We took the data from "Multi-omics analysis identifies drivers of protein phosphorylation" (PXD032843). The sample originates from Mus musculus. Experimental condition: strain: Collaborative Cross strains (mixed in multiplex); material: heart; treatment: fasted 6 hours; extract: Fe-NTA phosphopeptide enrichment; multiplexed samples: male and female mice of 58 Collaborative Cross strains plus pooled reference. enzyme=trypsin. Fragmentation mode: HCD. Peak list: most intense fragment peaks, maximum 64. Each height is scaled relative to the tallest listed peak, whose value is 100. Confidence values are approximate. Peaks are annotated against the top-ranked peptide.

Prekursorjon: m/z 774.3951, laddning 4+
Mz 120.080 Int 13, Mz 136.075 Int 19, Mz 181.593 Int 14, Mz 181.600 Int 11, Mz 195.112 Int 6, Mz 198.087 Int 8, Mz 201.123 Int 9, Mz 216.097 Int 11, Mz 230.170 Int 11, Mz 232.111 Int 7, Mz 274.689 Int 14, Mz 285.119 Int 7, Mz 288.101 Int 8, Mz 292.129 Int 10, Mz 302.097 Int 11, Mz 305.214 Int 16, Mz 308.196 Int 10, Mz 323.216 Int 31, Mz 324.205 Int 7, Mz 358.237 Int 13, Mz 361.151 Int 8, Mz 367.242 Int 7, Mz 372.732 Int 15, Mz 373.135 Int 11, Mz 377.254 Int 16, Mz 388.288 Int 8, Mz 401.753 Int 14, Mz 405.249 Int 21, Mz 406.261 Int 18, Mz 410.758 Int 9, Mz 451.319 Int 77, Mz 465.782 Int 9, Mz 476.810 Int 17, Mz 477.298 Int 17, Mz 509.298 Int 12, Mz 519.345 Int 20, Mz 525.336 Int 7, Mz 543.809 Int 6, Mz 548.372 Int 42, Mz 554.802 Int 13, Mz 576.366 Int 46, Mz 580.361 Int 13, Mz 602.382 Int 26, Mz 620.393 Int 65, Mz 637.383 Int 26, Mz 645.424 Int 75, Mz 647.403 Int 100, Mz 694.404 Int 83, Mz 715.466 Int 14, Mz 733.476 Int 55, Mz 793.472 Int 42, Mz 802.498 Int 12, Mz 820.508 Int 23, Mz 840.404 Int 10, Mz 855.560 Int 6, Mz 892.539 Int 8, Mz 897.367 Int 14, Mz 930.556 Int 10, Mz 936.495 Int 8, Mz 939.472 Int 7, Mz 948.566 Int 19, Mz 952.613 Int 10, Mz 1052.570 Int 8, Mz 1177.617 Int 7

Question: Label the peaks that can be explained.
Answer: Imm-Y (136.08), internal-SQ-H2O (198.09), internal-IS (201.12), internal-SQ (216.10), internal-YQ (292.13), internal-ADD (302.10), cleaved tag (305.21), internal-C[Carbamidomethyl]SL (361.15), internal-ADDA (373.14), b1 (406.26), y1 (451.32), b2 (519.35), y2 (580.36), b3-H2O (602.38), b3 (620.39), y3 (637.38), y4 (694.40), b4-H2O (715.47), b4 (733.48), y5 (793.47), b5-H2O (802.50), b5 (820.51), y6 (892.54), b6-H2O (930.56), b6 (948.57), y7 (1052.57), b8-H2O (1177.62)

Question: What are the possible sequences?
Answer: [TMTpro]-TLTISQC[Carbamidomethyl]SLADDAAYQC[Carbamidomethyl]VVGGEK[TMTpro]
Assignment confidence: 99%
Could also be: none